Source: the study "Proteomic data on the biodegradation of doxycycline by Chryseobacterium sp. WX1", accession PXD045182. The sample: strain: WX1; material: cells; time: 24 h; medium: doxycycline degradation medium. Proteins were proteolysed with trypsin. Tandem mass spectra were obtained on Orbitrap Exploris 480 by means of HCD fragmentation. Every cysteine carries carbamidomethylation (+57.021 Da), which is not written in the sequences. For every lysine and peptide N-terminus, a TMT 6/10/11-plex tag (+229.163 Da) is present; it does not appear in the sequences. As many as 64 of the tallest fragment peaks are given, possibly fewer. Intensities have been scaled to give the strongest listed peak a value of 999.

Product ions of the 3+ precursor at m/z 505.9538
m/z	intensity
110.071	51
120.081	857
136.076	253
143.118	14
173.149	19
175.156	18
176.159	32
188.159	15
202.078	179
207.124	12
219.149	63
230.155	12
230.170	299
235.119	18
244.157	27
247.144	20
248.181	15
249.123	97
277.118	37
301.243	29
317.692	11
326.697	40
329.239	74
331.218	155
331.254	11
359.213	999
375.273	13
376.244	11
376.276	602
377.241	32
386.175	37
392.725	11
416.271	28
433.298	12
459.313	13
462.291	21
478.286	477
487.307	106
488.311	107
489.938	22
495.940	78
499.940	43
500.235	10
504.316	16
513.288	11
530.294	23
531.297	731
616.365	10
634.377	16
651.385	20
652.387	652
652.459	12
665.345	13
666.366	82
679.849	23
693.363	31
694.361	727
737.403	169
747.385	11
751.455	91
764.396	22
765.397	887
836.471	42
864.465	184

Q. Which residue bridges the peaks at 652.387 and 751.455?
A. Difference 99.068, in line with valine (V) (residue mass 99.068).

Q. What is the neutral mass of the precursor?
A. Taking the proton mass 1.00728 off the m/z and then multiplying by 3 gives 1514.840 Da.

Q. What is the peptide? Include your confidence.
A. VSDYAVFEK
Estimated confidence: firm, 99%

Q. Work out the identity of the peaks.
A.
* 120.08 = immonium F
* 136.08 = immonium Y
* 219.15 = int(VF-CO)
* 230.17 = cleaved tag
* 244.16 = y2-H2O^2+
* 247.14 = int(VF)
* 249.12 = int(FE-CO)
* 277.12 = int(FE)
* 301.24 = a1
* 317.69 = y3-H2O^2+
* 326.70 = y3^2+
* 329.24 = b1
* 376.28 = y1
* 416.27 = b2
* 487.31 = y2-H2O
* 513.29 = b3-H2O
* 531.30 = b3
* 634.38 = y3-H2O
* 652.39 = y3
* 666.37 = a4
* 694.36 = b4
* 737.40 = a5
* 747.39 = b5-H2O
* 751.46 = y4
* 765.40 = b5
* 836.47 = a6
* 864.47 = b6

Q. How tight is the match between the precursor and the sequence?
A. The m/z should be 505.9535 in theory, so the error is +0.6 ppm.

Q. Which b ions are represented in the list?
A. b1, b2, b3, b4, b5 and b6.

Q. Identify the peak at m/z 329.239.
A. For m/z 329.239, the assignment is b1: the first residue (V), charge 1+.

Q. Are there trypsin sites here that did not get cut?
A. Zero.